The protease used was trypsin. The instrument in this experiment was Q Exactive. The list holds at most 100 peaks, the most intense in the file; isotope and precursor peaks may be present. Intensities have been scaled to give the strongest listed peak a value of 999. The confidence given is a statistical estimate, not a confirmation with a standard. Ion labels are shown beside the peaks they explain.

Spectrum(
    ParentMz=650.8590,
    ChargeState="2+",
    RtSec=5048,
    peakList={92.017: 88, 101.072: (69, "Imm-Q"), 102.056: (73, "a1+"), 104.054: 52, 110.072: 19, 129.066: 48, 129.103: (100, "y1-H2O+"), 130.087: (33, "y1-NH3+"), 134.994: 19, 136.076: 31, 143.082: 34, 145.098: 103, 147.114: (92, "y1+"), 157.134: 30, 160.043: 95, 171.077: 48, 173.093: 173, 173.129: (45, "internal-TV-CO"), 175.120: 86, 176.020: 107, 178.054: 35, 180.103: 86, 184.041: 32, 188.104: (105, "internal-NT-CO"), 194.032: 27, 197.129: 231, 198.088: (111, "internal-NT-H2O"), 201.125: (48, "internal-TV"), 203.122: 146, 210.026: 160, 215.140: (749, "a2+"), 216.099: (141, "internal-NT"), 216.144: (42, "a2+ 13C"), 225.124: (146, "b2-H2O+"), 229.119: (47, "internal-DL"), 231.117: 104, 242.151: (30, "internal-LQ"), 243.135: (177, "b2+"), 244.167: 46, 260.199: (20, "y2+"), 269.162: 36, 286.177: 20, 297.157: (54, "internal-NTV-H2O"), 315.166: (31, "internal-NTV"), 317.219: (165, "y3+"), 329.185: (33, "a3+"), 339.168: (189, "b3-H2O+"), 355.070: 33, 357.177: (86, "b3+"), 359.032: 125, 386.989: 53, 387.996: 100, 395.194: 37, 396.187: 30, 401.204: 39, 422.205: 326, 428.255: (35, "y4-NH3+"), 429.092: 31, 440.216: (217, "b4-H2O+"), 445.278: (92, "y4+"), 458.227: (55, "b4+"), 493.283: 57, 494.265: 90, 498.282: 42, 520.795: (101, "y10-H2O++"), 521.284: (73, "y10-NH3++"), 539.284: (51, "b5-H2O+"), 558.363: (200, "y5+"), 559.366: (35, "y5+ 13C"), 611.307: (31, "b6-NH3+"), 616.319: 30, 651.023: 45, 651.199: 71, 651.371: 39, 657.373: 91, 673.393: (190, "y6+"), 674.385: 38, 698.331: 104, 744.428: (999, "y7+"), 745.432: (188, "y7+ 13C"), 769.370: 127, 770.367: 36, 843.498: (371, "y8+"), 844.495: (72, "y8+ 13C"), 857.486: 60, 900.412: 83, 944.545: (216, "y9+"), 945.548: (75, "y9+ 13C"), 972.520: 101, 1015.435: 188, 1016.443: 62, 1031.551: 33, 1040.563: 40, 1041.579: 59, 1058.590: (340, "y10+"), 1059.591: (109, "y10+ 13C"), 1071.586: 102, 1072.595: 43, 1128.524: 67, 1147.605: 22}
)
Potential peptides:
1. EINTVADLQGLK	99%
Formula: C56H97N15O20; Calculated mass: 1299.7034 Da; Intensity explained: 59%; Measured neutral mass: 1299.703 Da